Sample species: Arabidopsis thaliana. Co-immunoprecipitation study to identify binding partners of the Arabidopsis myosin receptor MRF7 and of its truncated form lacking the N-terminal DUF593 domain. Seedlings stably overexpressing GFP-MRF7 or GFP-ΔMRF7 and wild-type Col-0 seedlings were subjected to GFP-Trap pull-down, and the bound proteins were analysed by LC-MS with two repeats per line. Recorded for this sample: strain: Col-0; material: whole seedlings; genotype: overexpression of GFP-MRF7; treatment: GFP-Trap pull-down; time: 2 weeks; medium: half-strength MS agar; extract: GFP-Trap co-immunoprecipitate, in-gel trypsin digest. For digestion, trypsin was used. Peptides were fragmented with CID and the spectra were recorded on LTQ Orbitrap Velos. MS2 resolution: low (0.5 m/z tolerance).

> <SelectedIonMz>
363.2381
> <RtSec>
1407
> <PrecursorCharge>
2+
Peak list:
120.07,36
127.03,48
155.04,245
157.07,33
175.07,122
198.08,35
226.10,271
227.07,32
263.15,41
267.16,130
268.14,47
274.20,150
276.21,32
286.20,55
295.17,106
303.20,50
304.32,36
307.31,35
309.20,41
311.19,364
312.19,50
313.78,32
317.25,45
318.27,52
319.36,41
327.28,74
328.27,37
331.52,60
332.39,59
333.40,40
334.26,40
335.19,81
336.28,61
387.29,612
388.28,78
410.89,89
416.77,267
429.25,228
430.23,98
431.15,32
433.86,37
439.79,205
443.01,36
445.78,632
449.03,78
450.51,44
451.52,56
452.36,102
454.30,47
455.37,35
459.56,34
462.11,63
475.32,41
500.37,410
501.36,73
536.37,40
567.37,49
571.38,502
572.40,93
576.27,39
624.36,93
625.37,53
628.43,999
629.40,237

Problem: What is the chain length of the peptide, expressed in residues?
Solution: A total of 7 residues.

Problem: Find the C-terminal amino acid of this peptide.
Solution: That is arginine (R).

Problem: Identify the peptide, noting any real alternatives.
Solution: PGAIIVR
Confidence in the match: 0.99

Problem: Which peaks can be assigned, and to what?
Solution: 127.03 (a2), 155.04 (b2), 157.07 (y1-18), 175.07 (y1), 198.08 (a3), 226.10 (b3), 274.20 (y2), 387.29 (y3), 388.28 (y3 M+1), 452.36 (b5), 500.37 (y4), 501.36 (y4 M+1), 571.38 (y5), 572.40 (y5 M+1), 628.43 (y6), 629.40 (y6 M+1)

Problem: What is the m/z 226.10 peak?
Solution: m/z 226.10 is b3: the first 3 residues (PGA), charge 1+.

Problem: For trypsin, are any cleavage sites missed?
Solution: The peptide contains none.